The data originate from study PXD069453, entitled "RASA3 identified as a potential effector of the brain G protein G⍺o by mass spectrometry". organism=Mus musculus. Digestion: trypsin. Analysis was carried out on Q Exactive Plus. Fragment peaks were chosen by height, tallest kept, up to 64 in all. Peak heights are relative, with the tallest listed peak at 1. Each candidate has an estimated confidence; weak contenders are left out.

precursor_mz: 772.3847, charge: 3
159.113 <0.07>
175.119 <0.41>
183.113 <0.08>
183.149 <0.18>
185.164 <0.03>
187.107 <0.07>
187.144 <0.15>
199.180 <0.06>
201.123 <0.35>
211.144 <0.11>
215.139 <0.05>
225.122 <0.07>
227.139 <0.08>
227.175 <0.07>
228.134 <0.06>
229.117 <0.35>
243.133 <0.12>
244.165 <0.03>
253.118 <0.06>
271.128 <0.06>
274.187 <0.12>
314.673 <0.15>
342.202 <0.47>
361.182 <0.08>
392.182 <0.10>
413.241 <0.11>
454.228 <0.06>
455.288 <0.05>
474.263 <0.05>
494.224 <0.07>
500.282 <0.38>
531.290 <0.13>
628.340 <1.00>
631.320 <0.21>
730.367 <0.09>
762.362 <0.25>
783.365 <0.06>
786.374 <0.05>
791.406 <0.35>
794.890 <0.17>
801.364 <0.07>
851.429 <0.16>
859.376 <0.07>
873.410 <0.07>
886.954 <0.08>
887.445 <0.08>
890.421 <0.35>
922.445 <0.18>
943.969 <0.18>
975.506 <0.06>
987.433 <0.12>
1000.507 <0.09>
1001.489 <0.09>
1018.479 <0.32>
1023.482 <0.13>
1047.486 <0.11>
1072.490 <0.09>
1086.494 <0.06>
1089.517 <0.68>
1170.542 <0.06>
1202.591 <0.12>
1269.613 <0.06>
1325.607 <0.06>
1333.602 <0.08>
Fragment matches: y1 175.119; y6++ 314.673; y3 361.182; int(DLY) 392.182; int(PGIAD) 454.228; y4 474.263; y5 531.290; y6 628.340; y7 791.406; y8 922.445; y9 1023.482; y13 1325.607
First choice: KDLYANTALSGGTTMYPGIADR
Est. probability: 0.90
Elemental formula: C100H159N27O34S; Monoisotopic mass: 2314.1263 Da; Error: +2.6 ppm; Backbone bonds with an ion: 9 of 21; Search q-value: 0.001; From protein: Actin, cytoplasmic 1 (Actb, Q3UAA9); Protein positions: 291-312
Likely interfering peptide: LDLIAQQMMPEVR, 2+, precursor 772.40. Ions: b2 229.117; y2 274.187; b3 342.202; b4 455.288; y4 500.282; y5 631.320; y6 762.362; y7 890.421; y8 1018.479; y9 1089.517; y10 1202.591